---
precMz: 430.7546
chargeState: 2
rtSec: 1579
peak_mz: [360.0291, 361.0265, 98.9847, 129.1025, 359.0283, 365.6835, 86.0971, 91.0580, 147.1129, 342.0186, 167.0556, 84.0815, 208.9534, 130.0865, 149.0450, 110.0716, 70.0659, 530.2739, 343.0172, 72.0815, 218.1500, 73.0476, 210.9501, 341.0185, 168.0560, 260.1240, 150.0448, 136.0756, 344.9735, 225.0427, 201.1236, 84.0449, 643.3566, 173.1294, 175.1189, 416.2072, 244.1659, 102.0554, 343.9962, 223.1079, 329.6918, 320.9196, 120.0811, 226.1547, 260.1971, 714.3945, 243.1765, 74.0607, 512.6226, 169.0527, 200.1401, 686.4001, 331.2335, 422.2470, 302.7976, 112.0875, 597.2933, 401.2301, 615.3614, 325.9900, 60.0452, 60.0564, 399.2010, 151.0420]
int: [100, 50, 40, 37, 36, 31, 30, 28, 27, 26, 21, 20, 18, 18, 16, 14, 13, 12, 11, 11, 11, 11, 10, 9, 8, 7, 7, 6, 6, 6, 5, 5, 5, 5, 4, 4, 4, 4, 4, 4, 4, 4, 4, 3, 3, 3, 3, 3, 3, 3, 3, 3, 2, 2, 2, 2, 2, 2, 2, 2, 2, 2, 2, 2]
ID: RMIEIAK
Posterior probability: 95%
Modified residues: none; Precursor error: -0.4 ppm; Intensity explained: 25%; Backbone bonds with an ion: 4 of 6; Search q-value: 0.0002; Organism: Mus musculus; Measured neutral mass: 859.495 Da; Stretches of unproven order: R1-I3
Fragment annotation:
ion	m/z
Imm-E-H2O	84.04
Imm-K-NH3	84.08
Imm-L/I	86.10
Imm-E	102.06
Imm-R-NH3	112.09
y1-H2O	129.10
y1-NH3	130.09
y1	147.11
y2-H2O	200.14
y2-NH3	201.12
y2	218.15
y3	331.23
b3	401.23
b4	530.27
a5	615.36
b5	643.36
a6	686.40
b6	714.39

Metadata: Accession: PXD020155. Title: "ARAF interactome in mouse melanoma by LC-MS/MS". Sample species: Mus musculus. Sample conditions: strain: NRAS-mutated mouse melanoma cells; material: cultured melanoma cells; medium: HAM F-12 with 10% fetal bovine serum; extract: anti-ARAF immunoprecipitation, on-bead tryptic digest. Digested with trypsin. MS/MS on Q Exactive HF-X, fragmentation by HCD.